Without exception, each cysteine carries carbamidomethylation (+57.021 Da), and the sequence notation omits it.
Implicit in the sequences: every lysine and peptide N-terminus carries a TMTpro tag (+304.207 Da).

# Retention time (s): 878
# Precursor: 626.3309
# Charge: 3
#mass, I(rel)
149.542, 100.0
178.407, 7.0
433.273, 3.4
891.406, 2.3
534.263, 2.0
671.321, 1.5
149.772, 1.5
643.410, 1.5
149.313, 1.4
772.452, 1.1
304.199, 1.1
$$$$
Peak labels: y5 534.263, y6 671.321, y8 891.406, b2 433.273, b4 643.410, b5 772.452
Shortlist:
1. GAPIETLGYHSASNR, probability 90%
Chemical formula: C75[13C]7H130N22[15N]2O26; Monoisotopic mass: 1875.9764 Da; Matched intensity: 10%; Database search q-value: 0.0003; Species: Homo sapiens; Observed mass: 1875.971 Da; Order not shown by the fragments: G1-A2, P3-I4, T6-L7, G8-Y9, S11-R15

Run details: Species: Homo sapiens. Protease: trypsin. Mass spectrometer Orbitrap Fusion Lumos, fragmentation HCD.